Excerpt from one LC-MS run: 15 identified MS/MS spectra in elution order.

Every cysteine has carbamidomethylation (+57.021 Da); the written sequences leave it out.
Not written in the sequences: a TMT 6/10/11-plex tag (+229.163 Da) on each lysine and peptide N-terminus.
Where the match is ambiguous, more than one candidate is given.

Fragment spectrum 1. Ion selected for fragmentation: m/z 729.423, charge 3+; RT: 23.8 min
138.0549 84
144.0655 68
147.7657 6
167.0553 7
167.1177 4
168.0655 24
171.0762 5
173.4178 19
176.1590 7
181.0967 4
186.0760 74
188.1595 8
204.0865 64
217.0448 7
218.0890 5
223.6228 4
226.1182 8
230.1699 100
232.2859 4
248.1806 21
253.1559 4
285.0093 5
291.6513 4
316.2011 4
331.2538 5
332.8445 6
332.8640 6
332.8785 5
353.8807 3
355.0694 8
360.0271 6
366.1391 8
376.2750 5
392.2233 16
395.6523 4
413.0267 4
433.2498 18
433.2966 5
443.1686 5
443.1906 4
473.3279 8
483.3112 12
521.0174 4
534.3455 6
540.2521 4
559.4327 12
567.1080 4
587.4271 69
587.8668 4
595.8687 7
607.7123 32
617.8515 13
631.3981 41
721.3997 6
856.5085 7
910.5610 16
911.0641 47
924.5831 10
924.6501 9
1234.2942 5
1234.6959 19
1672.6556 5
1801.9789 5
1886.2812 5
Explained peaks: 376.2750 [y1 +K], 433.2966 [y2 +G], 534.3455 [y3 +T], 631.3981 [y4 +P], 316.2011 [y4(2+)], 856.5085 [y6 +PQ], 1234.6959 [y10], 617.8515 [y10(2+)], 587.4271 [b1 +K], 483.3112 [b5(2+)], 595.8687 [b7(2+) +PQ], 559.4327 [a1], 138.0549 [oxonium HexNAc fragment], 144.0655 [oxonium HexNAc fragment], 168.0655 [oxonium HexNAc-2H2O], 186.0760 [oxonium HexNAc-H2O], 204.0865 [oxonium HexNAc], 366.1391 [oxonium HexHexNAc], 607.7123 [Y0(3+)], 911.0641 [Y0(2+)], 226.1182 [internal PQ], 230.1699 [whole tag]
Matches:
1. KPPPSPQPTGK, carrying O-linked sugar of composition HexNAc1Hex1 (+365.132 Da) at an undetermined site - highly likely

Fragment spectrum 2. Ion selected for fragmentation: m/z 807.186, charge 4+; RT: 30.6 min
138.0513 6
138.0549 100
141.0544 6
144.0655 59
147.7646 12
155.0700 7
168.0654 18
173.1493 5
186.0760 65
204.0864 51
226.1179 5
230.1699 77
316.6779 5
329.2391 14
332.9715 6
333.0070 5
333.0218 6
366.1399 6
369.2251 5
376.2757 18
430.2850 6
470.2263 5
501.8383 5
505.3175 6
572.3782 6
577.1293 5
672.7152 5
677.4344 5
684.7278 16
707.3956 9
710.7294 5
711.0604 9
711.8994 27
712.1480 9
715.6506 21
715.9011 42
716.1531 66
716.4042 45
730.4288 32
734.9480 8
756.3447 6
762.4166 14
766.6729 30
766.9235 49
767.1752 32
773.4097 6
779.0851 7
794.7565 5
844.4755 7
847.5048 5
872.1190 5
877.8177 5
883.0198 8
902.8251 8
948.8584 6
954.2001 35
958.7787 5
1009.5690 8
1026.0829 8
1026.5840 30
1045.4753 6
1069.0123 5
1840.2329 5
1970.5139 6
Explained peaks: 376.2757 [y1 +K], 505.3175 [y2 +E], 730.4288 [y4 +PQ], 844.4755 [y5 +N], 329.2391 [b1 +V], 430.2850 [b2 +T], 572.3782 [b7(2+)], 734.9480 [b10(2+) +THS], 847.5048 [b12(2+) +PQ], 883.0198 [b13(2+) +A], 711.0604 [b16(3+) +HDN], 138.0549 [oxonium HexNAc fragment], 144.0655 [oxonium HexNAc fragment], 168.0654 [oxonium HexNAc-2H2O], 186.0760 [oxonium HexNAc-H2O], 204.0864 [oxonium HexNAc], 366.1399 [oxonium HexHexNAc], 715.9011 [Y0(4+)], 766.6729 [Y1(4+)], 954.2001 [Y0(3+)], 226.1179 [internal PQ], 230.1699 [whole tag], 716.1531 [Y0(4+) iso1], 716.4042 [Y0(4+) iso2], 766.9235 [Y1(4+) iso1], 767.1752 [Y1(4+) iso2]
Matches:
1. VTVSGKITHSPQAHDNPQEK + O-linked sugar of composition HexNAc1Hex1 (+365.132 Da) (site open) - highly likely

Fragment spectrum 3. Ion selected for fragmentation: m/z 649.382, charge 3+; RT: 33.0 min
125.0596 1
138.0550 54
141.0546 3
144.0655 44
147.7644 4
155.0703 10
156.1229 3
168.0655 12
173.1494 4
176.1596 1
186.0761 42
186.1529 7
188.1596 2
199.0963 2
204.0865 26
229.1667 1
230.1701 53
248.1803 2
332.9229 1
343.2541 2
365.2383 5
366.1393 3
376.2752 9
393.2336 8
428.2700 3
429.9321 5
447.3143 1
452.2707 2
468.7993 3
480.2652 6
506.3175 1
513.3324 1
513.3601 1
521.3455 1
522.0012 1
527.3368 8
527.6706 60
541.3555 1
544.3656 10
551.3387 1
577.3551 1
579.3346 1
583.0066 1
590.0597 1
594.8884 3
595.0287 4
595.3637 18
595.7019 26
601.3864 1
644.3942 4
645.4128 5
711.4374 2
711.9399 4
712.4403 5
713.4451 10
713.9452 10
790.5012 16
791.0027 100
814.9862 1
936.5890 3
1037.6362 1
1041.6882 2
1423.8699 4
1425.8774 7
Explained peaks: 376.2752 [y1 +K], 447.3143 [y2 +A], 544.3656 [y3 +P], 645.4128 [y4 +T], 594.8884 [y7(2+) +SVK], 393.2336 [b1 +Y], 480.2652 [b2 +S], 579.3346 [b3 +V], 936.5890 [b4 +K], 468.7993 [b4(2+)], 1037.6362 [b5 +T], 527.3368 [y3-17], 365.2383 [a1], 452.2707 [a2], 551.3387 [a3], 138.0550 [oxonium HexNAc fragment], 144.0655 [oxonium HexNAc fragment], 168.0655 [oxonium HexNAc-2H2O], 186.0761 [oxonium HexNAc-H2O], 204.0865 [oxonium HexNAc], 366.1393 [oxonium HexHexNAc], 527.6706 [Y0(3+)], 595.3637 [Y1(3+)], 791.0027 [Y0(2+)], 230.1701 [whole tag], 595.7019 [Y1(3+) iso1]
Matches:
1. YSVKTPAK, carrying O-linked sugar of composition HexNAc1Hex1 (+365.132 Da) at an undetermined site - highly likely

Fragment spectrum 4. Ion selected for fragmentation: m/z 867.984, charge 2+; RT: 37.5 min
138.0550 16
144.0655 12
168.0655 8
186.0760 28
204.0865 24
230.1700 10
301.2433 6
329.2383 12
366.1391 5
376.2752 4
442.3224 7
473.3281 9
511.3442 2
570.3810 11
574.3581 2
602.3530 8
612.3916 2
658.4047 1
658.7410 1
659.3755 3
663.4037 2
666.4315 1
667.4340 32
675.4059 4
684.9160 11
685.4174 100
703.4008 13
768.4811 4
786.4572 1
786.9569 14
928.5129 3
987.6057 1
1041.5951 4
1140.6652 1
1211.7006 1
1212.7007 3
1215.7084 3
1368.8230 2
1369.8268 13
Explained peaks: 376.2752 [y1 +K], 473.3281 [y2 +P], 570.3810 [y3 +P], 667.4340 [y4 +P], 768.4811 [y5 +T], 928.5129 [y6 +C], 1041.5951 [y7 +L], 329.2383 [b1 +V], 442.3224 [b2 +L], 602.3530 [b3 +C], 703.4008 [b4 +T], 301.2433 [a1], 574.3581 [a3], 675.4059 [a4], 138.0550 [oxonium HexNAc fragment], 144.0655 [oxonium HexNAc fragment], 168.0655 [oxonium HexNAc-2H2O], 186.0760 [oxonium HexNAc-H2O], 204.0865 [oxonium HexNAc], 366.1391 [oxonium HexHexNAc], 685.4174 [Y0(2+)], 786.9569 [Y1(2+)], 1369.8268 [Y0], 230.1700 [whole tag]
Matches:
1. VLCT[Glycan:O-HexNAc1Hex1]PPPK - highly likely

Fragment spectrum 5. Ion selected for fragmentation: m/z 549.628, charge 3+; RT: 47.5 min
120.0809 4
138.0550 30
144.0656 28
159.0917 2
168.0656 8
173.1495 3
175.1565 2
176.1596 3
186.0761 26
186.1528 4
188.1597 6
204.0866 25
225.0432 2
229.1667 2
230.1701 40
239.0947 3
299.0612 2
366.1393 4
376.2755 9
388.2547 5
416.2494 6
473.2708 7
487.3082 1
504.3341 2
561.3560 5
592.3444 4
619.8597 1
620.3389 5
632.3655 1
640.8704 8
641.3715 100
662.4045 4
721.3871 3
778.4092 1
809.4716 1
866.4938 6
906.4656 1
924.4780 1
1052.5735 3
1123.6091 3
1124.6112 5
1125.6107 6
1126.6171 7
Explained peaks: 376.2755 [y1 +K], 504.3341 [y2 +Q], 561.3560 [y3 +G], 662.4045 [y4 +T], 809.4716 [y5 +F], 866.4938 [y6 +G], 416.2494 [b1 +W], 473.2708 [b2 +G], 620.3389 [b3 +F], 721.3871 [b4 +T], 778.4092 [b5 +G], 906.4656 [b6 +Q], 487.3082 [y2-17], 388.2547 [a1], 592.3444 [a3], 138.0550 [oxonium HexNAc fragment], 144.0656 [oxonium HexNAc fragment], 168.0656 [oxonium HexNAc-2H2O], 186.0761 [oxonium HexNAc-H2O], 204.0866 [oxonium HexNAc], 366.1393 [oxonium HexHexNAc], 641.3715 [Y0(2+)], 120.0809 [imm(F)], 159.0917 [imm(W)], 230.1701 [whole tag]
Matches:
1. WGFT[Glycan:O-HexNAc1Hex1]GQK - highly likely

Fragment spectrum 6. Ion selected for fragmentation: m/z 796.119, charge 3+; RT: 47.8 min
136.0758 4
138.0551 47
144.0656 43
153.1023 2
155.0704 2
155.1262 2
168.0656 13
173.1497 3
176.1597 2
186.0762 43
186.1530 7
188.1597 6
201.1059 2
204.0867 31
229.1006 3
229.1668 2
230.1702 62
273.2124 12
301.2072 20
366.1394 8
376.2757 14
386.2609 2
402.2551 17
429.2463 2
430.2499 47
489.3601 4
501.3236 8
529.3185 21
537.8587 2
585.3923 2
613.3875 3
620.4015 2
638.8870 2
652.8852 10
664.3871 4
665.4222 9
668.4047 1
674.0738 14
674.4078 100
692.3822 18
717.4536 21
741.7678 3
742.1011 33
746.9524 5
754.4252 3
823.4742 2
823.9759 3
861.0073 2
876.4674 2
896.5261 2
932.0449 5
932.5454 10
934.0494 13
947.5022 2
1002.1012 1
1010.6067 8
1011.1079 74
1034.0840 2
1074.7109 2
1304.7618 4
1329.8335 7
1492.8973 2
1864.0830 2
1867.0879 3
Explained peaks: 376.2757 [y1 +K], 489.3601 [y2 +I], 620.4015 [y3 +M], 717.4536 [y4 +P], 1074.7109 [y5 +K], 537.8587 [y5(2+)], 1329.8335 [y8 +PSA], 665.4222 [y8(2+)], 1492.8973 [y9 +Y], 746.9524 [y9(2+)], 861.0073 [y11(2+) +EV], 301.2072 [b1 +A], 430.2499 [b2 +E], 529.3185 [b3 +V], 692.3822 [b4 +Y], 876.4674 [b6 +PS], 947.5022 [b7 +A], 1304.7618 [b8 +K], 652.8852 [b8(2+)], 823.4742 [b11(2+) +PMI], 273.2124 [a1], 402.2551 [a2], 501.3236 [a3], 664.3871 [a4], 138.0551 [oxonium HexNAc fragment], 144.0656 [oxonium HexNAc fragment], 168.0656 [oxonium HexNAc-2H2O], 186.0762 [oxonium HexNAc-H2O], 204.0867 [oxonium HexNAc], 366.1394 [oxonium HexHexNAc], 674.4078 [Y0(3+)], 742.1011 [Y1(3+)], 1011.1079 [Y0(2+)], 201.1059 [internal PM-28], 229.1006 [internal PM], 613.3875 [internal PSAK], 136.0758 [imm(Y)], 230.1702 [whole tag], 823.9759 [b11(2+) iso1]
Matches:
1. AEVYPS[Glycan:O-HexNAc1Hex1]AKPMIK - highly likely

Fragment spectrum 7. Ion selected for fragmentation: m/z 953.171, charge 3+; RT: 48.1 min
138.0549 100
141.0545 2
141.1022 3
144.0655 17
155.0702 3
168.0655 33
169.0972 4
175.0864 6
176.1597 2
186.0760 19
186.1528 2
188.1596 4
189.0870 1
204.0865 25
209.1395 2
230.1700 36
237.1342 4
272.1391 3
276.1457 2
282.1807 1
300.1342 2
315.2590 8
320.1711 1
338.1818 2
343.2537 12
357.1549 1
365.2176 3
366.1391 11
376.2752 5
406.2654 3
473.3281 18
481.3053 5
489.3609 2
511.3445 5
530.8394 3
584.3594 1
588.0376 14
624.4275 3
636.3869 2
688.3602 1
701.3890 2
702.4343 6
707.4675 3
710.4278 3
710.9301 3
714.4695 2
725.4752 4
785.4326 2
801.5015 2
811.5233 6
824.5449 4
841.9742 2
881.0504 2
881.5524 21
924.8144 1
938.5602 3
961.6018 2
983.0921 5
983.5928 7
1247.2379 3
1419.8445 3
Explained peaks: 376.2752 [y1 +K], 473.3281 [y2 +P], 702.4343 [y4 +TQ], 801.5015 [y5 +V], 938.5602 [y6 +H], 1419.8445 [y11], 710.4278 [y11(2+)], 343.2537 [b1 +L], 511.3445 [b3 +PA], 624.4275 [b4 +L], 725.4752 [b5 +T], 824.5449 [b6 +V], 961.6018 [b7 +H], 481.3053 [b7(2+)], 530.8394 [b8(2+) +V], 584.3594 [y3-17], 707.4675 [b5-18], 636.3869 [b10-18(2+)], 315.2590 [a1], 138.0549 [oxonium HexNAc fragment], 144.0655 [oxonium HexNAc fragment], 168.0655 [oxonium HexNAc-2H2O], 186.0760 [oxonium HexNAc-H2O], 204.0865 [oxonium HexNAc], 366.1391 [oxonium HexHexNAc], 588.0376 [Y0(3+)], 881.5524 [Y0(2+)], 983.0921 [Y1(2+)], 141.1022 [internal PA-28], 169.0972 [internal PA], 209.1395 [internal VH-28], 237.1342 [internal VH], 282.1807 [internal PAL], 320.1711 [internal TVH-18], 338.1818 [internal TVH], 230.1700 [whole tag], 710.9301 [y11(2+) iso1], 983.5928 [Y1(2+) iso1]
Matches:
1. LPALTVHVTQPK + O-linked sugar of composition HexNAc3Hex3 (+1095.397 Da) (site open) - highly likely

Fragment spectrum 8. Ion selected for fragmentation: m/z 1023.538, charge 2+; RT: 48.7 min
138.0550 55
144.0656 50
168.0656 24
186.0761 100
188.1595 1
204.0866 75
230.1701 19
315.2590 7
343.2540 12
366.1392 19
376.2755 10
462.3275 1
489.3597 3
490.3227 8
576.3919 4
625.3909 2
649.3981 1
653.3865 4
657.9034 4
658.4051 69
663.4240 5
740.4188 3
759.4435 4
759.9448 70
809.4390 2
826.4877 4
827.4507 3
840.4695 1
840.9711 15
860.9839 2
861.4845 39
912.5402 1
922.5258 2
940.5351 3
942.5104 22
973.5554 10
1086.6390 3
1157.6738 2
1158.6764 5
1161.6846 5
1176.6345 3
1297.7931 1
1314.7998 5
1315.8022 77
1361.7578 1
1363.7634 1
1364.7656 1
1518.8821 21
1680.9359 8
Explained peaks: 376.2755 [y1 +K], 489.3597 [y2 +I], 576.3919 [y3 +S], 663.4240 [y4 +S], 826.4877 [y5 +Y], 973.5554 [y6 +F], 343.2540 [b1 +I], 490.3227 [b2 +F], 653.3865 [b3 +Y], 740.4188 [b4 +S], 827.4507 [b5 +S], 940.5351 [b6 +I], 809.4390 [b5-18], 922.5258 [b6-18], 315.2590 [a1], 462.3275 [a2], 625.3909 [a3], 912.5402 [a6], 138.0550 [oxonium HexNAc fragment], 144.0656 [oxonium HexNAc fragment], 168.0656 [oxonium HexNAc-2H2O], 186.0761 [oxonium HexNAc-H2O], 204.0866 [oxonium HexNAc], 366.1392 [oxonium HexHexNAc], 658.4051 [Y0(2+)], 759.9448 [Y1(2+)], 1315.8022 [Y0], 1518.8821 [Y1], 230.1701 [whole tag]
Matches:
1. IFYSSIK with O-linked sugar of composition HexNAc2Hex2 (+730.264 Da) (unlocalised) - highly likely

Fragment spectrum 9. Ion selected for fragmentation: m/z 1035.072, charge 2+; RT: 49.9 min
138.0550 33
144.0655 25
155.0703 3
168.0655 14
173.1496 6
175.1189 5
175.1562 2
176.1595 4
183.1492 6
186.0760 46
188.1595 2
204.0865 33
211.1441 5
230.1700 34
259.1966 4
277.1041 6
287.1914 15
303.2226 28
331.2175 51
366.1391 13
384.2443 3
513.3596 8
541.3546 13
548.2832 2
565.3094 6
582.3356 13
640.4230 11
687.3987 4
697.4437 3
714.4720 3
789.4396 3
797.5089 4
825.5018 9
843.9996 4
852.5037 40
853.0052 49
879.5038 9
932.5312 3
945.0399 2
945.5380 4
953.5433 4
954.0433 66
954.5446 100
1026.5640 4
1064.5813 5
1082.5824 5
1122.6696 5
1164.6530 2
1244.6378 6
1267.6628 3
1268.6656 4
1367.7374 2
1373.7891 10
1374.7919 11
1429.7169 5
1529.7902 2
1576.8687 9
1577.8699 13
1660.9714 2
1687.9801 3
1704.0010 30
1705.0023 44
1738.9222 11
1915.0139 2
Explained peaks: 175.1189 [y1 +R], 582.3356 [y6], 879.5038 [y9 +PSI], 1064.5813 [y11 +GQ], 1373.7891 [y14 +PIV], 687.3987 [y14(2+)], 331.2175 [b1 +T], 541.3546 [b3 +PI], 640.4230 [b4 +V], 697.4437 [b5 +G], 825.5018 [b6 +Q], 1122.6696 [b9 +PSI], 565.3094 [y6-17], 303.2226 [a1], 513.3596 [a3], 797.5089 [a6], 138.0550 [oxonium HexNAc fragment], 144.0655 [oxonium HexNAc fragment], 168.0655 [oxonium HexNAc-2H2O], 186.0760 [oxonium HexNAc-H2O], 204.0865 [oxonium HexNAc], 366.1391 [oxonium HexHexNAc], 852.5037 [Y0(2+)], 954.0433 [Y1(2+)], 1704.0010 [Y0], 183.1492 [internal PI-28], 211.1441 [internal PI], 230.1700 [whole tag], 853.0052 [Y0(2+) iso1], 954.5446 [Y1(2+) iso1], 1374.7919 [y14 iso1], 1705.0023 [Y0 iso1]
Matches:
1. TPIVGQPSIPGGPVR plus O-linked sugar of composition HexNAc1Hex1 (+365.132 Da), site not determined - highly likely

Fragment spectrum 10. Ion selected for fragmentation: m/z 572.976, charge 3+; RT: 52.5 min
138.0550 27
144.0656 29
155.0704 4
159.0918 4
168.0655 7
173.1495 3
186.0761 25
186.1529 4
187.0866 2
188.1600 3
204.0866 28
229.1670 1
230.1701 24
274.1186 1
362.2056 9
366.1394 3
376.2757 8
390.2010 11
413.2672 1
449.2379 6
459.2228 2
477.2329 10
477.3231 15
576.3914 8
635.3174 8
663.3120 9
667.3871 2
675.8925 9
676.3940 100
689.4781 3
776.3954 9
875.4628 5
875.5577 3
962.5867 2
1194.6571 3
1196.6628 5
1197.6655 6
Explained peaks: 376.2757 [y1 +K], 477.3231 [y2 +T], 576.3914 [y3 +V], 689.4781 [y4 +L], 875.5577 [y5 +W], 962.5867 [y6 +S], 390.2010 [b1 +C], 477.2329 [b2 +S], 663.3120 [b3 +W], 776.3954 [b4 +L], 875.4628 [b5 +V], 459.2228 [b2-18], 362.2056 [a1], 449.2379 [a2], 635.3174 [a3], 138.0550 [oxonium HexNAc fragment], 144.0656 [oxonium HexNAc fragment], 168.0655 [oxonium HexNAc-2H2O], 186.0761 [oxonium HexNAc-H2O], 204.0866 [oxonium HexNAc], 366.1394 [oxonium HexHexNAc], 676.3940 [Y0(2+)], 274.1186 [internal SW], 159.0918 [imm(W)], 230.1701 [whole tag]
Matches:
1. CSWLVTK plus O-linked sugar of composition HexNAc1Hex1 (+365.132 Da), site not determined - highly likely

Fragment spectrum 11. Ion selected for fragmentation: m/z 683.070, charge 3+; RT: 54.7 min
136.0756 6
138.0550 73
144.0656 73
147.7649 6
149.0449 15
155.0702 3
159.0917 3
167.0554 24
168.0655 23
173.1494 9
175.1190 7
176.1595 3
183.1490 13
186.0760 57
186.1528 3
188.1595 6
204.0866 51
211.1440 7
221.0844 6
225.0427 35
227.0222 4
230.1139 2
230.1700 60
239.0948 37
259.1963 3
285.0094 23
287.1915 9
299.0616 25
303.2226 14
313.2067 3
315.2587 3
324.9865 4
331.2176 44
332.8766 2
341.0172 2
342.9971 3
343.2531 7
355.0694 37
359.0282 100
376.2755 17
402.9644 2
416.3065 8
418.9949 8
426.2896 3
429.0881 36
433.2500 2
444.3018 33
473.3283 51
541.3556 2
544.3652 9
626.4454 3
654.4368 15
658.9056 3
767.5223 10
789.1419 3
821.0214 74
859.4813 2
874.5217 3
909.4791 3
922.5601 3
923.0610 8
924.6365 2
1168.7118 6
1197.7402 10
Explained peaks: 376.2755 [y1 +K], 473.3283 [y2 +P], 544.3652 [y3 +A], 874.5217 [y6 +TTQ], 1197.7402 [y9 +PIL], 331.2176 [b1 +T], 444.3018 [b2 +L], 541.3556 [b3 +P], 654.4368 [b4 +I], 767.5223 [b5 +L], 1168.7118 [b9], 426.2896 [b2-18], 303.2226 [a1], 416.3065 [a2], 626.4454 [a4], 138.0550 [oxonium HexNAc fragment], 144.0656 [oxonium HexNAc fragment], 168.0655 [oxonium HexNAc-2H2O], 186.0760 [oxonium HexNAc-H2O], 204.0866 [oxonium HexNAc], 821.0214 [Y0(2+)], 922.5601 [Y1(2+)], 183.1490 [internal LP-28], 211.1440 [internal LP], 230.1139 [internal TQ], 230.1700 [whole tag]
Matches:
1. TLPILTTQAPK plus O-linked sugar of composition HexNAc2 (+406.159 Da), site not determined - highly likely

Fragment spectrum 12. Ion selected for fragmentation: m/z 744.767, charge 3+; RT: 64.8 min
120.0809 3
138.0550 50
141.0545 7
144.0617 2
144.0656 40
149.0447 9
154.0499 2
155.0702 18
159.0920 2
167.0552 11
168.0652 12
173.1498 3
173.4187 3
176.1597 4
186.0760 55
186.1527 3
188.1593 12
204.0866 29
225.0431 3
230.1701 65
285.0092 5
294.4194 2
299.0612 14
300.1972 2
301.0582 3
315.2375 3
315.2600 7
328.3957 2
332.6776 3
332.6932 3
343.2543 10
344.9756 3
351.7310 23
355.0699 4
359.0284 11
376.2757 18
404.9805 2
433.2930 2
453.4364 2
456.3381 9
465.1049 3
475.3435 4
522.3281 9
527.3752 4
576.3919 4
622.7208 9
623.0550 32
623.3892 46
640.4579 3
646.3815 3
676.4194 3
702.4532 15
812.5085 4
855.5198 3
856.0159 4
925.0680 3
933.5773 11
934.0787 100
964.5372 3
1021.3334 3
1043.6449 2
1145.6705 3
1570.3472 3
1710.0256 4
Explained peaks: 376.2757 [y1 +K], 475.3435 [y2 +V], 576.3919 [y3 +T], 702.4532 [b2 +KD], 351.7310 [b2(2+)], 1043.6449 [b5 +VLE], 522.3281 [b5(2+)], 646.3815 [b7(2+) +TF], 138.0550 [oxonium HexNAc fragment], 144.0656 [oxonium HexNAc fragment], 168.0652 [oxonium HexNAc-2H2O], 186.0760 [oxonium HexNAc-H2O], 204.0866 [oxonium HexNAc], 623.0550 [Y0(3+)], 934.0787 [Y0(2+)], 120.0809 [imm(F)], 230.1701 [whole tag], 623.3892 [Y0(3+) iso1]
Matches:
1. KDVLETFTVK plus O-linked sugar of composition HexNAc1Hex1 (+365.132 Da), site not determined - highly likely

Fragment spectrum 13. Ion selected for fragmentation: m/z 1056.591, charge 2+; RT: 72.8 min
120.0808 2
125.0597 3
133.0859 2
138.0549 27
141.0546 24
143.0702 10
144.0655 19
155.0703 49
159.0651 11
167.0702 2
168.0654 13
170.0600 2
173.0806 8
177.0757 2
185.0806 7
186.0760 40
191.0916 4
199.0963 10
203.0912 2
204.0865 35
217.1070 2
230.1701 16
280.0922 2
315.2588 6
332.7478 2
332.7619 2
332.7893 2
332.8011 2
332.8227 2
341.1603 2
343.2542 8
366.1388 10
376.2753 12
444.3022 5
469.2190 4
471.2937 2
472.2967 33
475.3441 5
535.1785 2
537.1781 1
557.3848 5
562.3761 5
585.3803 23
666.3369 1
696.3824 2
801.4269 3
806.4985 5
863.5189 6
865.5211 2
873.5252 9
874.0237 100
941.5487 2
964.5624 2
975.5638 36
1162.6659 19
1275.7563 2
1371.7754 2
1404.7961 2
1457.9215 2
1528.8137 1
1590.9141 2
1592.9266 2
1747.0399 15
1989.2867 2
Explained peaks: 376.2753 [y1 +K], 475.3441 [y2 +V], 562.3761 [y3 +S], 806.4985 [y5 +PF], 863.5189 [y6 +G], 964.5624 [y7 +T], 1162.6659 [y9 +PT], 1275.7563 [y10 +L], 1404.7961 [y11 +E], 343.2542 [b1 +I], 472.2967 [b2 +E], 585.3803 [b3 +L], 941.5487 [b7], 1371.7754 [b11], 315.2588 [a1], 444.3022 [a2], 557.3848 [a3], 138.0549 [oxonium HexNAc fragment], 144.0655 [oxonium HexNAc fragment], 168.0654 [oxonium HexNAc-2H2O], 186.0760 [oxonium HexNAc-H2O], 204.0865 [oxonium HexNAc], 366.1388 [oxonium HexHexNAc], 874.0237 [Y0(2+)], 975.5638 [Y1(2+)], 1747.0399 [Y0], 120.0808 [imm(F)], 230.1701 [whole tag]
Matches:
1. IELPTTGPFSVK with O-linked sugar of composition HexNAc1Hex1 (+365.132 Da); the site is not settled - highly likely

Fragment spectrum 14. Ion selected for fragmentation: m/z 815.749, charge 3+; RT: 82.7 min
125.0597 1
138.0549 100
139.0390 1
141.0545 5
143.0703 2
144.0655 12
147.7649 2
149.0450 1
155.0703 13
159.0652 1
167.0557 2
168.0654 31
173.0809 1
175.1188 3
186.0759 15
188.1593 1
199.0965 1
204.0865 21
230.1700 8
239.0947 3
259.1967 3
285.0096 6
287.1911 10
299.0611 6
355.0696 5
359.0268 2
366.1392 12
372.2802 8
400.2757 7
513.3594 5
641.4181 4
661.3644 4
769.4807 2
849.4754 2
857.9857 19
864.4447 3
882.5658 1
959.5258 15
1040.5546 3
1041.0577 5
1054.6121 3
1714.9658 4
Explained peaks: 175.1188 [y1 +R], 661.3644 [y6], 287.1911 [b1 +G], 400.2757 [b2 +L], 513.3594 [b3 +L], 641.4181 [b4 +Q], 769.4807 [b5 +Q], 882.5658 [b6 +I], 1054.6121 [b8 +GD], 259.1967 [a1], 372.2802 [a2], 138.0549 [oxonium HexNAc fragment], 144.0655 [oxonium HexNAc fragment], 168.0654 [oxonium HexNAc-2H2O], 186.0759 [oxonium HexNAc-H2O], 204.0865 [oxonium HexNAc], 366.1392 [oxonium HexHexNAc], 857.9857 [Y0(2+)], 959.5258 [Y1(2+)], 1714.9658 [Y0], 230.1700 [whole tag]
Matches:
1. GLLQQIGDALSSQR plus O-linked sugar of composition HexNAc2Hex2 (+730.264 Da), site not determined - highly likely

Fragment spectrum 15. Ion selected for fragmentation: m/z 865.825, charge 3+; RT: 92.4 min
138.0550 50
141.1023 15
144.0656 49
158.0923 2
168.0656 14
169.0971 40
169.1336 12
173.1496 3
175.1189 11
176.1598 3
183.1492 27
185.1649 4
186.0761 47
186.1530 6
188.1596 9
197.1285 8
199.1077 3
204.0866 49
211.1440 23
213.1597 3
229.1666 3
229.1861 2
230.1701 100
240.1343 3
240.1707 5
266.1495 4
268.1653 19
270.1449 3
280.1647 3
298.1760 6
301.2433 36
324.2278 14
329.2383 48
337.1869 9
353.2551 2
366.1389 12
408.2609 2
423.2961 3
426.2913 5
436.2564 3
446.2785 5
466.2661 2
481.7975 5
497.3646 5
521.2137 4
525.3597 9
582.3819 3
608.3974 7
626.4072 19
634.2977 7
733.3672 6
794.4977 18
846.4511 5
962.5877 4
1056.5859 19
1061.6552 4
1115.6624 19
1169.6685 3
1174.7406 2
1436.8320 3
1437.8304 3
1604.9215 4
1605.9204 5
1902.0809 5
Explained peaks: 175.1189 [y1 +R], 521.2137 [y4 +ACD], 634.2977 [y5 +I], 733.3672 [y6 +V], 846.4511 [y7 +L], 1056.5859 [y9 +PI], 1169.6685 [y10 +I], 1436.8320 [y13 +PAV], 1604.9215 [y15 +PA], 1902.0809 [y18 +PVT], 329.2383 [b1 +V], 426.2913 [b2 +P], 525.3597 [b3 +V], 626.4072 [b4 +T], 794.4977 [b6 +PA], 962.5877 [b8 +PA], 1061.6552 [b9 +V], 1174.7406 [b10 +I], 158.0923 [y1-17], 608.3974 [b4-18], 301.2433 [a1], 497.3646 [a3], 138.0550 [oxonium HexNAc fragment], 144.0656 [oxonium HexNAc fragment], 168.0656 [oxonium HexNAc-2H2O], 186.0761 [oxonium HexNAc-H2O], 204.0866 [oxonium HexNAc], 366.1389 [oxonium HexHexNAc], 1115.6624 [Y0(2+)], 141.1023 [internal PA-28], 169.0971 [internal PA], 169.1336 [internal PV-28], 183.1492 [internal IP-28], 185.1649 [internal VI-28], 197.1285 [internal PV], 199.1077 [internal TP], 211.1440 [internal IP], 213.1597 [internal VI], 240.1343 [internal APA], 266.1495 [internal PAP], 268.1653 [internal PAV], 270.1449 [internal TPA], 280.1647 [internal PVT-18], 298.1760 [internal PVT], 324.2278 [internal IPI], 337.1869 [internal PAPA], 423.2961 [internal VIPI], 436.2564 [internal PAPAV], 466.2661 [internal PVTPA], 230.1701 [whole tag], 1437.8304 [y13 iso1], 1605.9204 [y15 iso1]
Matches:
1. VPVT[Glycan:O-HexNAc1Hex1]PAPAVIPILVIACDR - highly likely

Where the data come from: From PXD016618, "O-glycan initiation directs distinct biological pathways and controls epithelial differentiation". The sample material stems from Homo sapiens. Reduction, alkylation, tryptic digestion, neuraminidase desialylation, TMT10plex labelling of wild type and GALNT1/2/3 knockout clones, Jacalin lectin weak affinity enrichment, high pH fractionation; nanoLC on Orbitrap Fusion with HCD/ETD fragmentation. The peptides result from digestion with trypsin.